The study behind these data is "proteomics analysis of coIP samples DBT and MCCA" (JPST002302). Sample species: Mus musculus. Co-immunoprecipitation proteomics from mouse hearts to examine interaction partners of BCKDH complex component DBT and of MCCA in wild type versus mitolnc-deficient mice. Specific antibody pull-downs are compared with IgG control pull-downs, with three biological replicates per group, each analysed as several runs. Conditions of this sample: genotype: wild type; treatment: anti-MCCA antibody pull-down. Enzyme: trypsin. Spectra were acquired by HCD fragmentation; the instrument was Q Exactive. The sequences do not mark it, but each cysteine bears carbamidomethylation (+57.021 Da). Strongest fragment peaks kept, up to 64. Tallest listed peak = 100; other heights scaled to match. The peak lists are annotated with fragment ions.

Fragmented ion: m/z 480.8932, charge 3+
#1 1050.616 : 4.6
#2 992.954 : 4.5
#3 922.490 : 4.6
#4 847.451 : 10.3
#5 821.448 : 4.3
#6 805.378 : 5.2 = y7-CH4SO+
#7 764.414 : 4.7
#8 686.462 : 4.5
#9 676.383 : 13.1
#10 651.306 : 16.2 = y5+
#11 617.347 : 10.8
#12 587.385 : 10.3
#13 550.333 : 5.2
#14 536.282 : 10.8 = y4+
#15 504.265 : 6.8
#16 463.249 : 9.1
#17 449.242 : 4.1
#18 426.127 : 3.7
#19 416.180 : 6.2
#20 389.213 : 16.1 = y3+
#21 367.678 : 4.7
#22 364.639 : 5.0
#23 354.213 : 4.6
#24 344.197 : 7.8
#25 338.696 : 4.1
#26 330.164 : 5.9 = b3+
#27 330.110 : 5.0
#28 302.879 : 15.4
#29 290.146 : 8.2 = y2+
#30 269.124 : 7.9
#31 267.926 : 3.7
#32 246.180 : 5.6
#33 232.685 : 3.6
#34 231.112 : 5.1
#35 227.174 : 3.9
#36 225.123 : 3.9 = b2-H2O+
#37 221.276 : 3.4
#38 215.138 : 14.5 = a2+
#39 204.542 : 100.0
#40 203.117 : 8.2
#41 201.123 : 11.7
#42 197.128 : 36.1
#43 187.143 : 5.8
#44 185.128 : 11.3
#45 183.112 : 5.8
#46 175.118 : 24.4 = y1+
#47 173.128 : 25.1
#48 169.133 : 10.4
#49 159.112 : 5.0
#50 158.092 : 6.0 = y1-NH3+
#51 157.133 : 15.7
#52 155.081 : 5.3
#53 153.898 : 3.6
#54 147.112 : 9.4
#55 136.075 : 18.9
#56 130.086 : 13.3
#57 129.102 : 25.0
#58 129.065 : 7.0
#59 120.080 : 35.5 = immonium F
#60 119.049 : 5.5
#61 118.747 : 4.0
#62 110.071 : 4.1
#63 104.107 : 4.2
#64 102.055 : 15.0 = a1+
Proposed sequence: EISLEAM(+15.99)DFVDR
Reliability: secure, 99%
Elemental formula: C61H97N15O23S | Mass error: -1.7 ppm | Share of listed intensity explained: 24% | Bond coverage: 6 of 11 | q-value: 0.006 | Precursor neutral mass: 1439.658 Da